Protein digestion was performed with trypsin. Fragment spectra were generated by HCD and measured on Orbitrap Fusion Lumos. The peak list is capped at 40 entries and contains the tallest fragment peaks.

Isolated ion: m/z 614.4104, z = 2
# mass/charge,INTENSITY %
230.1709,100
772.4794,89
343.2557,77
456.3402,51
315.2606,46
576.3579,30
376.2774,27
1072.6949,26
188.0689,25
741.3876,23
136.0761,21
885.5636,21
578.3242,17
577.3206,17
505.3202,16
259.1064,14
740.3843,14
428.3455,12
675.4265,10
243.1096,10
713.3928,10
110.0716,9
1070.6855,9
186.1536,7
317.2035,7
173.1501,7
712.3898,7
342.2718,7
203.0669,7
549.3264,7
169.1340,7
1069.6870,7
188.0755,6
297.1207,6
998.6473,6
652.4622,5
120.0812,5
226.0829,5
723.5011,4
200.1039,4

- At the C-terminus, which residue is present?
  Lysine (K)

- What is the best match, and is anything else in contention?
  (+229.16)-LLPVAEK(+229.16) [confident]

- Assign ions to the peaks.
  230.1709: intact tag
315.2606: a(1)
343.2557: b(1)
376.2774: y(1)
428.3455: a(2)
456.3402: b(2)
505.3202: y(2)
576.3579: y(3)
652.4622: b(4)
675.4265: y(4)
723.5011: b(5)
772.4794: y(5)
885.5636: y(6)

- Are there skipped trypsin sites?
  The peptide contains none.

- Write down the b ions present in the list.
  b1, b2, b4 and b5.

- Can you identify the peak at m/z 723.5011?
  At m/z 723.5011: b(5), corresponding to the first 5 residues (LLPVA), charge 1+.